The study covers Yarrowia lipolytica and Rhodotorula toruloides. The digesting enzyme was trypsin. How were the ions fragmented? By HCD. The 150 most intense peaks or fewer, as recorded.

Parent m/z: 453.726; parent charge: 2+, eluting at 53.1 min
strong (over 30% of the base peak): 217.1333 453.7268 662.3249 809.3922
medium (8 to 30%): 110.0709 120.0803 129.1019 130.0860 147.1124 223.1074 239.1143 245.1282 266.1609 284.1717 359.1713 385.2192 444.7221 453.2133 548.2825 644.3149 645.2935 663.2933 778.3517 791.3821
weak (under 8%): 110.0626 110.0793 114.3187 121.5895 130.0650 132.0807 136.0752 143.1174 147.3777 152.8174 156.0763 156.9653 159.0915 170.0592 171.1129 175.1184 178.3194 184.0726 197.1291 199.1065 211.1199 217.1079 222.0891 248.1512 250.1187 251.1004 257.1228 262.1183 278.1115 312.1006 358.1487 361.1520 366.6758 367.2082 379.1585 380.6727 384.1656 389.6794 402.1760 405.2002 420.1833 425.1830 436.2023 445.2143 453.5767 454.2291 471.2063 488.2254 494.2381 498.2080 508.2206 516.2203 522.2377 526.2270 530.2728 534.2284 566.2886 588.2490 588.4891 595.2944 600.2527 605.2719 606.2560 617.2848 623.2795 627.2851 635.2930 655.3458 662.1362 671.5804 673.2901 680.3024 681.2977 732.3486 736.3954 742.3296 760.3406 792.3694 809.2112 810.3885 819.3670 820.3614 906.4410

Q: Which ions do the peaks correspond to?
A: parent^2 = 453.7268, y6 = 809.3922, a2 = 217.1333, y5 = 662.3249, y2 = 284.1717, b2 = 245.1282, immonium H = 110.0709, y1 = 147.1124, parent-H2O^2 = 444.7221, y2-H2O = 266.1609, y6-H2O = 791.3821, y4 = 548.2825, y3 = 385.2192, b3 = 359.1713, y5-H2O = 644.3149, y1-H2O = 129.1019, y5-NH3 = 645.2935, y1-NH3 = 130.0860, immonium F = 120.0803, TH internal = 239.1143, NYTH internal = 516.2203, b4 = 522.2377, b6 = 760.3406, FN internal = 262.1183, b5-H2O = 605.2719, immonium Y = 136.0752, y6-NH3 = 792.3694, y3-H2O = 367.2082, y6^2 = 405.2002, a4 = 494.2381, a6 = 732.3486, y4-H2O = 530.2728, b5 = 623.2795, b6-H2O = 742.3296, parent^2 isotope = 454.2291, parent-NH3^2 = 445.2143, FNY internal = 425.1830, b6^2 = 380.6727, y6 isotope = 810.3885, NYT-H2O internal = 361.1520, YTH internal = 402.1760, TH-CO internal = 211.1199, NYT internal = 379.1585, FNYT internal = 526.2270, NY internal = 278.1115, NY-CO internal = 250.1187, b5-NH3 = 606.2560, YTH-H2O internal = 384.1656, parent = 906.4410

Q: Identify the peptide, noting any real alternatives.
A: {"PFNYTHK": "almost certain, 99%"}